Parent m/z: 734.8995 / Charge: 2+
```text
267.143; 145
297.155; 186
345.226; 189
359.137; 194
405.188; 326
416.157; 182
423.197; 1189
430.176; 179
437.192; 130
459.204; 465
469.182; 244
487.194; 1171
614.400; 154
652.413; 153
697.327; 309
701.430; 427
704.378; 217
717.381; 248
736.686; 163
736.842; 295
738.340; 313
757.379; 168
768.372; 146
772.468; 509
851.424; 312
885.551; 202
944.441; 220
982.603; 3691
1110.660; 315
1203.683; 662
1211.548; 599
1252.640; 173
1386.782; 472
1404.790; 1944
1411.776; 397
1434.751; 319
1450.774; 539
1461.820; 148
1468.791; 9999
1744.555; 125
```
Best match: GPGM[+15.9949]GAPLASVAVVAR
Match probability: 99%
Elemental formula: C63H109N19O19S; Theoretical neutral mass: 1467.7868 Da; Error: -1.6 ppm; Explained intensity: 72%; Backbone bonds with an ion: 9 of 15; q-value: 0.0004; Taxon: Mus musculus; Observed mass: 1467.784 Da; Order not fixed by the main ion series: P2-M4, V11-V13, V14-R16
Ion assignments:
ion	m/z
y3	345.226
b4	359.137
b5	416.157
b6-64	423.197
PGM[+15.9949]GA internal	430.176
a6	459.204
b6-18	469.182
b6	487.194
y6	614.400
b8	697.327
y7	701.430
b9	768.372
y8	772.468
y9	885.551
y10	982.603
y12	1110.660
y15	1411.776
prec	1468.791

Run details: The sample material stems from Mus musculus. The sample: treatment: proximity-dependent biotinylation of Lima1 interactors; extract: anti-biotin antibody enrichment of biotinylated peptides. Enzyme: trypsin. The experiment used timsTOF Pro as its mass spectrometer. Fragment m/z values are singly charged equivalents where a charge could be assigned, and as recorded otherwise.